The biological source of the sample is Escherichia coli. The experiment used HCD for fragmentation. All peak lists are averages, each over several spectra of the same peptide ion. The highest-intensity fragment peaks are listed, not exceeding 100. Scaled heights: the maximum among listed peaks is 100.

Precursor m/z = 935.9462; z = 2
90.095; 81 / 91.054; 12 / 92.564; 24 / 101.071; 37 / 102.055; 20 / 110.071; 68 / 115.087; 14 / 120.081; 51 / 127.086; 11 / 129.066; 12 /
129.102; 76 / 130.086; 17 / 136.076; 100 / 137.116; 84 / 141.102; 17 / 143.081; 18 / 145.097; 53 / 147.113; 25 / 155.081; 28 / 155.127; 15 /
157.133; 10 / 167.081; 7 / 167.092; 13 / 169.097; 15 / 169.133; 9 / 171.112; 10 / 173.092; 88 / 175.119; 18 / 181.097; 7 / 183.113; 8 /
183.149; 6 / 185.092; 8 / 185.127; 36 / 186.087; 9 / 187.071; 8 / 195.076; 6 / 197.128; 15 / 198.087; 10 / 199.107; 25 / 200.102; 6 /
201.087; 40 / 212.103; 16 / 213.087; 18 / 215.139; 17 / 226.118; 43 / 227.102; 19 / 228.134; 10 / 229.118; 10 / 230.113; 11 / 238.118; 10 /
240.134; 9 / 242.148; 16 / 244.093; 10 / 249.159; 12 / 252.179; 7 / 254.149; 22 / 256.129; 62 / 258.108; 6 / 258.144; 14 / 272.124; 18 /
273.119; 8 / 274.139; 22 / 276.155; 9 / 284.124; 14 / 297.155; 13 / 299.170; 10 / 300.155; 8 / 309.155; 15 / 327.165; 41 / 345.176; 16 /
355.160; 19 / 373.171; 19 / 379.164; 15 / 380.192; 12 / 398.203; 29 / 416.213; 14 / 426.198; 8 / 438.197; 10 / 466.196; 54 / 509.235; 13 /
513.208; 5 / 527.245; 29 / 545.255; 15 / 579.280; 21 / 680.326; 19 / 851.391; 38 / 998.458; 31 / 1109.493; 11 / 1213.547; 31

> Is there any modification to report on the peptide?
Nope.

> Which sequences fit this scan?
1) TATAAEISQFGNTLSCEK - 99%

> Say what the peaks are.
101.07: imm. Q
102.06: imm. E
120.08: imm. F
129.10: y1-H2O
130.09: y1-NH3
145.10: a2
147.11: y1
155.08: b2-H2O
173.09: b2
256.13: b3-H2O
258.14: y2-H2O
272.12: AAE internal
273.12: GNT internal
274.14: b3
276.16: y2
327.17: b4-H2O
345.18: b4
373.17: TAAE internal
379.16: y3
398.20: b5-H2O
416.21: b5
466.20: y4
527.25: b6-H2O
545.26: b6
579.28: y5
680.33: y6
851.39: y8
998.46: y9
1109.49: y10-NH3
1213.55: y11

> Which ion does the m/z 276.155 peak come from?
m/z 276.155 is assigned as y2, that is, the last 2 residues (EK), charge 1+.

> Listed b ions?
b2, b3, b4, b5 and b6.

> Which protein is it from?
Probable bifunctional chitinase/lysozyme (chiA, P13656), residues 75 to 92.

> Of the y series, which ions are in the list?
y1, y2, y3, y4, y5, y6, y8, y9 and y11.